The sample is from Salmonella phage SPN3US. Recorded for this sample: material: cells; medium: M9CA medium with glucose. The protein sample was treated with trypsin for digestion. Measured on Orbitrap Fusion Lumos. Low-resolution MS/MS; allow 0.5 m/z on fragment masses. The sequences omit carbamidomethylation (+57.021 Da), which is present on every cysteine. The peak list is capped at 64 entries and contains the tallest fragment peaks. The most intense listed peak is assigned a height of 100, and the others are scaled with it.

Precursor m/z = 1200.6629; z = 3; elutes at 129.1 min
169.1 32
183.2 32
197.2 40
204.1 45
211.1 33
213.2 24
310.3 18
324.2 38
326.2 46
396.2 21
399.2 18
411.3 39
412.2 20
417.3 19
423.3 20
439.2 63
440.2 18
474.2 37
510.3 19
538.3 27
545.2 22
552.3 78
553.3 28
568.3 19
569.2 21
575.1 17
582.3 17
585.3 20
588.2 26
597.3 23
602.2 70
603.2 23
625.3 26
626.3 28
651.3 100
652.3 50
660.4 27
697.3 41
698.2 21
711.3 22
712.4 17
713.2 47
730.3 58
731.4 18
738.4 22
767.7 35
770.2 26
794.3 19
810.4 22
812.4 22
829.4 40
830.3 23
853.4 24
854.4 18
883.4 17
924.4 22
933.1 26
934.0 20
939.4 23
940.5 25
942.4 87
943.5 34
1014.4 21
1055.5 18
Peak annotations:
m/z 204.1: y_2 +GK
m/z 417.3: y_4 +NV
m/z 474.2: y_5 +G
m/z 545.2: y_6 +A
m/z 602.2: y_7 +G
m/z 730.3: y_8 +Q
m/z 829.4: y_9 +V
m/z 942.4: y_10 +L
m/z 1055.5: y_11 +I
m/z 933.1: y_19++
m/z 439.2: b_4
m/z 552.3: b_5 +L
m/z 651.3: b_6 +V
m/z 738.4: b_7 +S
m/z 853.4: b_8 +D
m/z 399.2: y_4-H2O
m/z 326.2: b_3 or b_6++
m/z 585.3: y_7-NH3 or y_12++
m/z 440.2: b_4 M+1
m/z 553.3: b_5 M+1
m/z 603.2: y_7 M+1
m/z 652.3: b_6 M+1
m/z 731.4: y_8 M+1
m/z 830.3: y_9 M+1
m/z 943.5: y_10 M+1
Peptide call: IDPILVSDPAQVATMLAPVLTGNDLILVQGAGNVGK
Match probability: 0.90
Lower-ranked matches: none close
Chemical formula: C160H271N41O50S
Theoretical neutral mass: 3598.9644 Da
Error: +0.7 ppm
Explained intensity: 50%
Backbone bonds with an ion: 15 of 35
Measured neutral mass: 3598.967 Da